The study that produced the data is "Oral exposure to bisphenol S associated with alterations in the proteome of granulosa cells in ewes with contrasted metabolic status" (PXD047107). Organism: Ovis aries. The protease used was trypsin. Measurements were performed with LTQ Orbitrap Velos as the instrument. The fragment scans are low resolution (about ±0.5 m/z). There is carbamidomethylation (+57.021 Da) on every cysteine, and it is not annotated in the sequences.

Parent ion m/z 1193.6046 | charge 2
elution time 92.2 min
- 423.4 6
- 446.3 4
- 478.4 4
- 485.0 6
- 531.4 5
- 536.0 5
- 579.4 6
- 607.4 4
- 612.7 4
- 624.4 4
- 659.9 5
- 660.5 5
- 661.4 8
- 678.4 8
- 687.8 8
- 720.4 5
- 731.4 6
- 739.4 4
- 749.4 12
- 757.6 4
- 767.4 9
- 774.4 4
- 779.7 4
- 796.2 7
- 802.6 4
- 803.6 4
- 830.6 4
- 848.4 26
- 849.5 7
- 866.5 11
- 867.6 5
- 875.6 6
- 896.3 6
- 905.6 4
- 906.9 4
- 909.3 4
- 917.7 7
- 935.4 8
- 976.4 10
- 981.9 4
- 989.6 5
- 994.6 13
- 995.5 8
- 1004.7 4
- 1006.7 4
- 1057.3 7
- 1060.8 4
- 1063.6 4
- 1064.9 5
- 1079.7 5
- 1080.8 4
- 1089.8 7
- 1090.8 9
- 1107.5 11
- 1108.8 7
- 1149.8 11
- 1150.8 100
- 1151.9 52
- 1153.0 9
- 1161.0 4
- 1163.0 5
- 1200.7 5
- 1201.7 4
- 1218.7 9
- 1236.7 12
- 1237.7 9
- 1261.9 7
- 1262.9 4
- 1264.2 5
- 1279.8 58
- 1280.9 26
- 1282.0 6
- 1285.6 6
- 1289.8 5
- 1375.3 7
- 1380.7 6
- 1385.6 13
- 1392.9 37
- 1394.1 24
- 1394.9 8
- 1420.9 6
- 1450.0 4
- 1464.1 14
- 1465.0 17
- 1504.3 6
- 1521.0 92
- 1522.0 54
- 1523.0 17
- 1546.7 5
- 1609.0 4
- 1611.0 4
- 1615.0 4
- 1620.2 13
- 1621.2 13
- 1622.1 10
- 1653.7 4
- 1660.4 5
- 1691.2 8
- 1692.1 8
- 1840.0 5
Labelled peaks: 1150.8: y9 | 1279.8: y10 | 1392.9: y11 | 1464.1: y12 | 1521.0: y13 | 1620.2: y14 | 1691.2: y15 | 767.4: b8 | 866.5: b9 | 994.6: b11 | 1236.7: b13 | 1261.9: y10-H2O | 531.4: b6-H2O | 678.4: b7-H2O | 749.4: b8-H2O | 848.4: b9-H2O | 905.6: b10-H2O | 1218.7: b13-H2O | 739.4: a8 | 867.6: b9 iso1 | 995.5: b11 iso1 | 1151.9: y9 iso1 | 1237.7: b13 iso1 | 1280.9: y10 iso1 | 1394.1: y11 iso1 | 1522.0: y13 iso1 | 1621.2: y14 iso1 | 1692.1: y15 iso1
Suggested sequence: TADGGFM(ox)AVGALEPQFYELLIK
ID confidence: 0.90
Could also be: none
PTMs: oxidation on M7
Formula: C110H168N24O33S
Monoisotopic mass: 2385.1926 Da
Backbone bonds with an ion: 7 of 21
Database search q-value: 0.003